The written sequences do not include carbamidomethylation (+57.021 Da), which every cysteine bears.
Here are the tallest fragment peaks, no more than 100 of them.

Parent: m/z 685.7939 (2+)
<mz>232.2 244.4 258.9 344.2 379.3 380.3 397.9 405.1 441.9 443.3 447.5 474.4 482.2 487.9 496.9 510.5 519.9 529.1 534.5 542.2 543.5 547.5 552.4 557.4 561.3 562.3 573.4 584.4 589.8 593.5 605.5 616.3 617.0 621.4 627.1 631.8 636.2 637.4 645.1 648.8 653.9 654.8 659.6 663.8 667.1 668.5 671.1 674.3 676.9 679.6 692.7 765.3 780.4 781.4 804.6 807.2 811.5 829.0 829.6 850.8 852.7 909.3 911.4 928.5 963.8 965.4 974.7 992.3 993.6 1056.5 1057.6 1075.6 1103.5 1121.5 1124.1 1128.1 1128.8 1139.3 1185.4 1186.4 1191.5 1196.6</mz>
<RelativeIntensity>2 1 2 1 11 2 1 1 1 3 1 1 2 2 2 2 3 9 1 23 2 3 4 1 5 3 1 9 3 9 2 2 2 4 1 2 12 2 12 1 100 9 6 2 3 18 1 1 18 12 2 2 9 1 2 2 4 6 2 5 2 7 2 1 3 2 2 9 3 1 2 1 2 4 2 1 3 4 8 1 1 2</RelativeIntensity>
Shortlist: {"GQEM[+15.9949]ETHYFGR": "99%"}
PTMs: oxidation on M4; Chemical formula: C58H83N17O20S; Calculated monoisotopic mass: 1369.5721 Da; Mass error: +0.8 ppm; Matched intensity: 29%
Explained peaks: 379.3 is y(3); 380.3 is y(3) isotope; 529.1 is y(8)^2; 542.2 is y(4); 584.4 is y(9)-18^2; 593.5 is y(9)^2; 676.9 is p-18^2; 780.4 is y(6); 781.4 is y(6) isotope; 909.3 is y(7); 992.3 is b(8); 1121.5 is b(9)-18; 1139.3 is b(9); 1185.4 is y(9); 1186.4 is y(9) isotope

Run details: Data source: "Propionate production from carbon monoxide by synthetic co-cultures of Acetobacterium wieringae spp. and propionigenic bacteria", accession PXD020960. Species in the dataset: Acetobacterium wieringae and Anaerotignum neopropionicum DSM 3847. Experimental condition: strain: Acetobacterium wieringae strain JM + Anaerotignum neopropionicum DSM 3847; material: cell pellet; treatment: carbon monoxide with 20 mM acetate; medium: basal medium with 1 mM formate, 0.1 g/L yeast extract, 20 mM acetate, CO/N2/CO2 (50:30:20) headspace; time: day 4; extract: SDS lysate, in-gel trypsin digest; fraction: gel slice 1. Digest: trypsin. These are CID spectra acquired on LTQ Orbitrap. Fragment masses are of low resolution, good to about 0.5 m/z.